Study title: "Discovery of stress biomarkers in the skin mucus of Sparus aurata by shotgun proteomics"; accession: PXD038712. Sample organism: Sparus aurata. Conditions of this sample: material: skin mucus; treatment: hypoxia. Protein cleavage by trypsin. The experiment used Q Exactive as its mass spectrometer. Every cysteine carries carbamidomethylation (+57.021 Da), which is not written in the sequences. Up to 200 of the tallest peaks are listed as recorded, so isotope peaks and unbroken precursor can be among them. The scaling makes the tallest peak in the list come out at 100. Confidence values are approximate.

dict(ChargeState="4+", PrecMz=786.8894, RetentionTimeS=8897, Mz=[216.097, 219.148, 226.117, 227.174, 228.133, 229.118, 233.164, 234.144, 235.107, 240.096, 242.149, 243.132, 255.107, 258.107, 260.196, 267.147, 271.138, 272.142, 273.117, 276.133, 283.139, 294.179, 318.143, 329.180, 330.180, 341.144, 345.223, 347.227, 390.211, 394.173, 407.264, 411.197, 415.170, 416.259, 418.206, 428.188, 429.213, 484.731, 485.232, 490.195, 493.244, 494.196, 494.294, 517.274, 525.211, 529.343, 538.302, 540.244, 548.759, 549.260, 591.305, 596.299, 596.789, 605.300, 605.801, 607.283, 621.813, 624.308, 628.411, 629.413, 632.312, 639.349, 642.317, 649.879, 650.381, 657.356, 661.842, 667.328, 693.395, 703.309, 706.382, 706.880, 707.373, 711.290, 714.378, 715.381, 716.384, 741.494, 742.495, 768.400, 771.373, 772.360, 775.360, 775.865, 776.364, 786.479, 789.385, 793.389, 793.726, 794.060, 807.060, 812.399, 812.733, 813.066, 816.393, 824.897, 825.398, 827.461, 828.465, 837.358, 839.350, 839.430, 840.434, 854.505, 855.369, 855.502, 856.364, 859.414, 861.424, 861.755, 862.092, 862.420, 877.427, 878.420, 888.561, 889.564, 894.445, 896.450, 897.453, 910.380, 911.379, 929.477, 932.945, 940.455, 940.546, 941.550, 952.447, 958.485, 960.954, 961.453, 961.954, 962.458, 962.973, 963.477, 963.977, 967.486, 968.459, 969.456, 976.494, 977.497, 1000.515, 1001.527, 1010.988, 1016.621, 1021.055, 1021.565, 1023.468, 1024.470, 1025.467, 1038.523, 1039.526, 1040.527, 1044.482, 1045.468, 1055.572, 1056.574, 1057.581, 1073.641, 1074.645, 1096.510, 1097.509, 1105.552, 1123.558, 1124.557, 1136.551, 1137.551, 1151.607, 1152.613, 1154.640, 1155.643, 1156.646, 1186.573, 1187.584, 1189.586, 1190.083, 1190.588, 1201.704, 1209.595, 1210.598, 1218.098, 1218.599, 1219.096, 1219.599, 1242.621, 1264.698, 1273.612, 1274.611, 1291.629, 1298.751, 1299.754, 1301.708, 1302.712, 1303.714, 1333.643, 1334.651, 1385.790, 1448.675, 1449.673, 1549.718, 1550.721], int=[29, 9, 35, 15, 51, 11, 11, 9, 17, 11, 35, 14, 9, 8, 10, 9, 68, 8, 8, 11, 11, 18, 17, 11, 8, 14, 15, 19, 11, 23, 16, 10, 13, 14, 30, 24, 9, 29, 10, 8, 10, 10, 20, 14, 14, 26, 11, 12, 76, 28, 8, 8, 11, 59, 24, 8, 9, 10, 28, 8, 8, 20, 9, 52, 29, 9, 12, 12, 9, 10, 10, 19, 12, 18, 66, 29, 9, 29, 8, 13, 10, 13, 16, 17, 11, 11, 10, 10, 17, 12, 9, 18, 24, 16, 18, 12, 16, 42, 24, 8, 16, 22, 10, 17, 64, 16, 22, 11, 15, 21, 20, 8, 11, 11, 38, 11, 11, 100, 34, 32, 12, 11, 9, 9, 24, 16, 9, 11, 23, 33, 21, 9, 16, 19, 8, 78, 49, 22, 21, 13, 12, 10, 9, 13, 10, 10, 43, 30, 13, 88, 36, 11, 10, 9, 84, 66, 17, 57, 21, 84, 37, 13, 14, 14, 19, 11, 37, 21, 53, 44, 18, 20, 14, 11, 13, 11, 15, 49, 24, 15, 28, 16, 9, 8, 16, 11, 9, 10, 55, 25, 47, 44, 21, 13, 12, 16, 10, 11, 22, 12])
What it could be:
1) LNTSFFGPENLHTALTQHLLAQWMCSK - 0.90
Modified residues: only the fixed ones; Formula: C141H214N38O40S2; Theoretical neutral mass: 3143.5321 Da; Error: -1.1 ppm; Share of listed intensity explained: 16%; Backbone bonds with an ion: 16 of 26; Species: Sparus aurata; Measured neutral mass: 3143.528 Da; Stretches of unproven order: L1-N2, S4-F5, P8-L11, T13-Q17, S26-K27
What each peak is:
228.133	b2
234.144	y2
329.180	b3
394.173	y3
525.211	y4
642.317	y16³⁺
711.290	y5
793.389	y20³⁺
793.726	y20³⁺ isotope
794.060	y20³⁺ 2nd isotope
812.399	y21³⁺
812.733	y21³⁺ isotope
813.066	y21³⁺ 2nd isotope
839.350	y6
861.424	y22³⁺
861.755	y22³⁺ isotope
862.092	y22³⁺ 2nd isotope
862.420	y22³⁺ 3rd isotope
894.445	y15²⁺
910.380	y7
911.379	y7 isotope
962.973	y16²⁺
963.477	y16²⁺ isotope
963.977	y16²⁺ 2nd isotope
1023.468	y8
1024.470	y8 isotope
1025.467	y8 2nd isotope
1136.551	y9
1137.551	y9 isotope
1189.586	y20²⁺
1190.083	y20²⁺ isotope
1190.588	y20²⁺ 2nd isotope
1218.098	y21²⁺
1218.599	y21²⁺ isotope
1219.096	y21²⁺ 2nd isotope
1219.599	y21²⁺ 3rd isotope
1273.612	y10
1274.611	y10 isotope
1291.629	y22²⁺